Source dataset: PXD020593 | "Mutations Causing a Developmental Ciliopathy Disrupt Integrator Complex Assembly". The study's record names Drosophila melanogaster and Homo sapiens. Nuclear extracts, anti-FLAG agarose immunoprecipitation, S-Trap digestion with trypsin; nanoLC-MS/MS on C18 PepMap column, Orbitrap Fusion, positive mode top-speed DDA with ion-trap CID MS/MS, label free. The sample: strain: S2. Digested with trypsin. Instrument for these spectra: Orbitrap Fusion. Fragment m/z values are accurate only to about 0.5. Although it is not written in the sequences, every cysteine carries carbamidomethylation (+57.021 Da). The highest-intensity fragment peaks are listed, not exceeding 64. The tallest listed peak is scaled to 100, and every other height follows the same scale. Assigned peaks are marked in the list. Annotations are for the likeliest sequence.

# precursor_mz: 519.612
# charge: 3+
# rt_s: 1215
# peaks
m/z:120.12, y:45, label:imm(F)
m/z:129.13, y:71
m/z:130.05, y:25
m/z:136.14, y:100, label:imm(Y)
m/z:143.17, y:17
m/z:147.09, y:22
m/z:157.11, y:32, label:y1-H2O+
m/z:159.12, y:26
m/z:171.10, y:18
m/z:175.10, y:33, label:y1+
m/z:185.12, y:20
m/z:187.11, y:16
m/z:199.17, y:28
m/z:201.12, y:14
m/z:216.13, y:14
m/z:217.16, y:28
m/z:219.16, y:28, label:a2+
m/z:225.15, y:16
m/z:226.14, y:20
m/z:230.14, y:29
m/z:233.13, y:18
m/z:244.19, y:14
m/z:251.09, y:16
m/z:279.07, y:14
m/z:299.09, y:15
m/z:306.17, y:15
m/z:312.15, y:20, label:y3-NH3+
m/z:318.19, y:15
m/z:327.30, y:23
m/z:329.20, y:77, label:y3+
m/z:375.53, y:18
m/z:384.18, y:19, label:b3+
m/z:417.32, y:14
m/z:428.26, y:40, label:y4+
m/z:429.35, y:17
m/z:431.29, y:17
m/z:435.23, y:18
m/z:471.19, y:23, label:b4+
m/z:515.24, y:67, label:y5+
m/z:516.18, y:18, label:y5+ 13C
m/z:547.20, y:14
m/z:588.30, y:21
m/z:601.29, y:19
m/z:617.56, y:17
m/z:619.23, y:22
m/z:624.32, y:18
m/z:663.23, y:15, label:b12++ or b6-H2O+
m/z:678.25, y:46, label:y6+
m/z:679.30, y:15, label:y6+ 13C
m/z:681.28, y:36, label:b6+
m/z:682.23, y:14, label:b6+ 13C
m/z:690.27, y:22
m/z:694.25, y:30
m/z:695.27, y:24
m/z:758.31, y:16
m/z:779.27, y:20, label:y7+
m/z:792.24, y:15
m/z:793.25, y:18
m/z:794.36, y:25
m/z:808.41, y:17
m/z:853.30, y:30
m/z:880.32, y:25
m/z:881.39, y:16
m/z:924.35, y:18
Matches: {"FVHSPLPTYSVPGR": 0.99}
Modified residues: none
Formula: C73H109N19O19
Theoretical neutral mass: 1555.8147 Da
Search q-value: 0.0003
Protein match: LD05057p (Tasp1, Q9VUX9)
Position in protein: 339-352
Precursor neutral mass: 1555.814 Da